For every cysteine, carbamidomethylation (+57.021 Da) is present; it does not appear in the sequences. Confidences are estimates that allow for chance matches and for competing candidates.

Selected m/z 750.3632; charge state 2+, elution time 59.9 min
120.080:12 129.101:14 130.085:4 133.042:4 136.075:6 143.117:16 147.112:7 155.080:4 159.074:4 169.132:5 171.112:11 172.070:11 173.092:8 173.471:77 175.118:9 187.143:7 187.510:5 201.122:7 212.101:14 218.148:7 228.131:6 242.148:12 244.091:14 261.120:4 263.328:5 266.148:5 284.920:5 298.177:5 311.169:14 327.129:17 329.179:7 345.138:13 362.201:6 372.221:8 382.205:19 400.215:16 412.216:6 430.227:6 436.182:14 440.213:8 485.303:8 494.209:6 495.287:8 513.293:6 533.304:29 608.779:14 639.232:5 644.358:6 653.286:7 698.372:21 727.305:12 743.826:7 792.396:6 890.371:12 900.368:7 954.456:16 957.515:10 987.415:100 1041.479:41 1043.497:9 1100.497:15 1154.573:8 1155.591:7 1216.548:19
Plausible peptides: {"GIASALPYYQCEK": 0.99}
Molecular formula: C67H102N16O21S
Theoretical neutral mass: 1498.7126 Da
Mass error: -0.5 ppm
Intensity explained: 40%
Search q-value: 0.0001
Source protein: Uncharacterized protein (ROHU_010637, A0A498LUS7)
Position in protein: 177-189
Organism: Labeo rohita
Precursor neutral mass: 1498.712 Da
Order not fixed by the main ion series: G1-I2, Y9-Q10, C11-E12
Interpreted peaks:
ion	m/z
y1	147.11
y3	436.18
y5	727.31
y6	890.37
y7	987.42
y7++	494.21
y8	1100.50
b2	171.11
b3	242.15
b4	329.18
b5	400.22
b6	513.29
y1-H2O	129.10
y1-NH3	130.09
b4-H2O	311.17
b5-H2O	382.21
b6-H2O	495.29
a2	143.12
a5	372.22
a6	485.30
C(cam) immonium	133.04
Y immonium	136.08
Probably co-isolated: GDATLSYEEPAFAK [z=2] - y2 218.15, b3 244.09, b4 345.14, y5 533.30, y9 1041.48

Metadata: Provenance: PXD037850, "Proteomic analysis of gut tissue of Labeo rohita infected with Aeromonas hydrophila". The analysed material came from Labeo rohita. Sample details: material: intestine tissue; treatment: vehicle (PBS injection); time: 48 hours post infection. Peptides were produced with trypsin as the protease. The instrument was Orbitrap Fusion, and the fragmentation method was HCD.